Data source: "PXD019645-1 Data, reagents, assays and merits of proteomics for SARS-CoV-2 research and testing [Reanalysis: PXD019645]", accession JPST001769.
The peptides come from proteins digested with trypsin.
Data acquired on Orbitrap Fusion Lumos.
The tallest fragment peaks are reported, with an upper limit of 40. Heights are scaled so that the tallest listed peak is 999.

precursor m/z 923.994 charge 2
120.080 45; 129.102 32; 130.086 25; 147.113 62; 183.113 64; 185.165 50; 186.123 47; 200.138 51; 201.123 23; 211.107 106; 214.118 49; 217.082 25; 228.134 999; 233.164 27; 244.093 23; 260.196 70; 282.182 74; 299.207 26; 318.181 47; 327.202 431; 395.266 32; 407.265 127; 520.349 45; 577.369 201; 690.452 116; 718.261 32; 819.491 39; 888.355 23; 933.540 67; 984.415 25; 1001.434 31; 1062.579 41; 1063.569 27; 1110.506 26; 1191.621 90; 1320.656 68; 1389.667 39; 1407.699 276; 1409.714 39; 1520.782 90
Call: LNVISEEENELGLFLK 99%
Formula: C83H135N19O28 | Intensity explained: 89% | Bond coverage: 14 of 15 | Order not shown by the fragments: L1-N2
Peaks accounted for: 120.080: immonium F; 129.102: y1-H2O+; 130.086: y1-NH3+; 147.113: y1+; 183.113: IS-H2O internal; 186.123: NV-CO internal; 200.138: a2+; 201.123: IS internal; 211.107: b2-NH3+; 214.118: NV internal; 217.082: SE internal; 228.134: b2+; 244.093: EN internal; 260.196: y2+; 299.207: a3+; 318.181: GLF internal; 327.202: b3+; 407.265: y3+; 520.349: y4+; 577.369: y5+; 690.452: y6+; 819.491: y7+; 933.540: y8+; 1062.579: y9+; 1191.621: y10+; 1320.656: y11+; 1407.699: y12+; 1520.782: y13+